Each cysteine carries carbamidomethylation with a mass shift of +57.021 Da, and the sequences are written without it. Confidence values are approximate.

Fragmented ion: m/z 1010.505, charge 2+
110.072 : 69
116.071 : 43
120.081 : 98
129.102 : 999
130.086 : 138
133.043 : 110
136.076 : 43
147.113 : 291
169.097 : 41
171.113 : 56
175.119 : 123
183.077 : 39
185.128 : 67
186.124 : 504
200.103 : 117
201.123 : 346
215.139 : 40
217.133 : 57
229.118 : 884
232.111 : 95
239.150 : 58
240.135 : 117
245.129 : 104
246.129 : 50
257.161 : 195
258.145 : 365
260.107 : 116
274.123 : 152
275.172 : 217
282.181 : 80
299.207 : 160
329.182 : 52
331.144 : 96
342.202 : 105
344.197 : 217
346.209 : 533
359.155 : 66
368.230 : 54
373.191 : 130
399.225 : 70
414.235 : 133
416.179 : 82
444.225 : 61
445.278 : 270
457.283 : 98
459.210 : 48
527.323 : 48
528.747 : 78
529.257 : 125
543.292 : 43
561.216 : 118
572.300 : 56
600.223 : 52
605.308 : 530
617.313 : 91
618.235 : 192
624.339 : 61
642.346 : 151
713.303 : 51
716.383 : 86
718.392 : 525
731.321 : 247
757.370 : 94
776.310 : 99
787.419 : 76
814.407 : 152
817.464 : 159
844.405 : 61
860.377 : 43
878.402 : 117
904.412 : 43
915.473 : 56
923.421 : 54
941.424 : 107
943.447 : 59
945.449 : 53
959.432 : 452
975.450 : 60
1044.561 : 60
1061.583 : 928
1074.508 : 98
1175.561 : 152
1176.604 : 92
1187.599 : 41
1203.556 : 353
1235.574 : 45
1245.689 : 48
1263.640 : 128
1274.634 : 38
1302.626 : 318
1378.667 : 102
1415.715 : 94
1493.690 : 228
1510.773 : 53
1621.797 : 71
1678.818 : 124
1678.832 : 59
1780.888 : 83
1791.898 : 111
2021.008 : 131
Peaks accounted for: [(147.113, "y1 +K"), (275.172, "y2 +Q"), (346.209, "y3 +A"), (445.278, "y4 +V"), (605.308, "y5 +C"), (718.392, "y6 +L"), (817.464, "y7 +V"), (1061.583, "y9 +PF"), (1176.604, "y10 +D"), (1263.640, "y11 +S"), (1378.667, "y12 +D"), (1493.690, "y13 +D"), (1621.797, "y14 +K"), (1678.818, "y15 +G"), (1791.898, "y16 +L"), (229.118, "b2 +VE"), (342.202, "b3 +L"), (399.225, "b4 +G"), (527.323, "b5 +K"), (642.346, "b6 +D"), (757.370, "b7 +D"), (844.405, "b8 +S"), (959.432, "b9 +D"), (528.747, "b10++ +P"), (1203.556, "b11 +F"), (1302.626, "b12 +V"), (1415.715, "b13 +L"), (129.102, "y1-H2O"), (130.086, "y1-NH3"), (257.161, "y2-H2O"), (258.145, "y2-NH3"), (329.182, "y3-NH3"), (1044.561, "y9-NH3"), (624.339, "b6-H2O"), (941.424, "b9-H2O"), (201.123, "a2"), (1175.561, "a11"), (1274.634, "a12"), (171.113, "int(LG)"), (186.124, "int(GK)"), (200.103, "int(AQ)"), (217.133, "int(PF-CO)"), (232.111, "int(CV-CO)"), (245.129, "int(PF)"), (246.129, "int(LC-CO)"), (260.107, "int(CV)"), (274.123, "int(LC)"), (299.207, "int(LGK)"), (331.144, "int(CVA)"), (344.197, "int(PFV)"), (359.155, "int(KDD)"), (373.191, "int(VLC)"), (414.235, "int(LGKD)"), (416.179, "int(GKDD)"), (444.225, "int(LCVA)"), (457.283, "int(PFVL)"), (617.313, "int(PFVLC)"), (716.383, "int(PFVLCV)"), (120.081, "F immonium"), (133.043, "C(cam) immonium")]
Call: VELGKDDSDPFVLCVAQK - secure, 99%
Elemental formula: C88H142N22O30S
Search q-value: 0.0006
Precursor neutral mass: 2018.995 Da
Residues the ladder does not order: V1-E2

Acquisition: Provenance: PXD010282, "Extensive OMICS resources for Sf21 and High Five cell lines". Species listed for the study: Spodoptera frugiperda and Trichoplusia ni. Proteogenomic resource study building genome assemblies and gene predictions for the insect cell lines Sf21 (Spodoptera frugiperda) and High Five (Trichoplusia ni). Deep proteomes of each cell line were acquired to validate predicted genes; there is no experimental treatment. Conditions of this sample: strain: Sf21; material: cells; extract: tryptic peptides, high pH reversed-phase prefractionated; method: MaxQuant Andromeda peak list, HCD FTMS. Peptides were generated by digestion with trypsin. The software merged each recognised isotope cluster into one peak at charge 1.